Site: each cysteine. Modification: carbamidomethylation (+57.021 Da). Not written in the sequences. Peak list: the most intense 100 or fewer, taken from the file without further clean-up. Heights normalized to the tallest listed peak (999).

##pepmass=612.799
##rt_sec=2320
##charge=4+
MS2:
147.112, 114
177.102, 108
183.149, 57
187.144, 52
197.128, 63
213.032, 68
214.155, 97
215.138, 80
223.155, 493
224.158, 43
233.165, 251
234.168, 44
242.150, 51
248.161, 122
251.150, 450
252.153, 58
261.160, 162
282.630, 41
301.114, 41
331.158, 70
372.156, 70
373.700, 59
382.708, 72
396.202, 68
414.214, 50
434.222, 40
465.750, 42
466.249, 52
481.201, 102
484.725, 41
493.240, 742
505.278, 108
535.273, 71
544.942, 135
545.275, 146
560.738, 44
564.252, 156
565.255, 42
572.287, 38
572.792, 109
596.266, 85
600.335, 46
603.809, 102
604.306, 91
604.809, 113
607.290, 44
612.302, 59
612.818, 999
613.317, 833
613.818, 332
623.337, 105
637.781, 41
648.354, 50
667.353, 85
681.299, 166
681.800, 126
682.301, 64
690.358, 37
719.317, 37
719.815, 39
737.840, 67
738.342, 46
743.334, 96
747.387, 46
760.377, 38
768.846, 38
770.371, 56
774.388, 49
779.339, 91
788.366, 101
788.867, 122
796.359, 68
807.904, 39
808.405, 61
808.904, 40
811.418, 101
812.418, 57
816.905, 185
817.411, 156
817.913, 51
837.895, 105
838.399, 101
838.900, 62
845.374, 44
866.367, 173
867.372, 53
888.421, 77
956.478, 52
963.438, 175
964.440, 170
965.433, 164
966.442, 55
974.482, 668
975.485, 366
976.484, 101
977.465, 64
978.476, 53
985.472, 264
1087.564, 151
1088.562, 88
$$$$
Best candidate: PHSNQPIVTISADDKDDTANGPR [high, 90%]
PTMs: none
Theoretical neutral mass: 2447.1677 Da
Bond coverage: 9 of 22
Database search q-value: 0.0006
Species: Bos taurus
Peak annotations: y8 at 845.37; y12^2 at 637.78; y13^2 at 681.30; y14^2 at 737.84; y15^2 at 788.37; y16^2 at 837.90; b5 at 564.25; b5^2 at 282.63; b6^2 at 331.16; b7 at 774.39; b12^2 at 623.34; b15^3 at 535.27; b5 iso1 at 565.26; y13^2 iso1 at 681.80; y13^2 iso2 at 682.30; y14^2 iso1 at 738.34; y15^2 iso1 at 788.87; y16^2 iso1 at 838.40; y16^2 iso2 at 838.90

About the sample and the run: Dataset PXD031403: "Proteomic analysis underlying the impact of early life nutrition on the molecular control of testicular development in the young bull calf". Sample origin: Bos taurus. Conditions of this sample: material: testes parenchyma. Digestion: trypsin. Tandem mass spectra were obtained on Q Exactive by means of HCD fragmentation.